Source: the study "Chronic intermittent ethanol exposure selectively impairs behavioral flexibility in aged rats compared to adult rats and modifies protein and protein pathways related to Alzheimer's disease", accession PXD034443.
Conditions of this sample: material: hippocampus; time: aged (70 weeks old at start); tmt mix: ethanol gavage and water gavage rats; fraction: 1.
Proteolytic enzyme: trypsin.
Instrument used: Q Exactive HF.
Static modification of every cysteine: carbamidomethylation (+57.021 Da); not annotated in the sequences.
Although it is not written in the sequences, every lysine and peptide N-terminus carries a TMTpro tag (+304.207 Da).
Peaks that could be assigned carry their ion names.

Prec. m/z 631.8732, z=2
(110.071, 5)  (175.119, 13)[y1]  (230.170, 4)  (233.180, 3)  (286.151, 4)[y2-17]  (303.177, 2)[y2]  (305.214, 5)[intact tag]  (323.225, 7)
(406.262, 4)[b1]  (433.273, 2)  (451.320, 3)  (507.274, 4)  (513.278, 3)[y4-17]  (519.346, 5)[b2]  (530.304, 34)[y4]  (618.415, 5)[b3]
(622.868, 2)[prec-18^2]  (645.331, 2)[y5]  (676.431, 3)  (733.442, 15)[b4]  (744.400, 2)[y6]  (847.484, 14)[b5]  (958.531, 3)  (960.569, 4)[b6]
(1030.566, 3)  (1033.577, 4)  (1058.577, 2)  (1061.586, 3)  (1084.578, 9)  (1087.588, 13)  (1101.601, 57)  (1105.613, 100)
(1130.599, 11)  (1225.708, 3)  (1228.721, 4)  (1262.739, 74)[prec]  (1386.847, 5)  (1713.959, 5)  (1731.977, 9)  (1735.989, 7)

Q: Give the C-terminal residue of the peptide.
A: Arginine, written R.

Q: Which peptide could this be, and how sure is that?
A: TLVDNIQR (99%)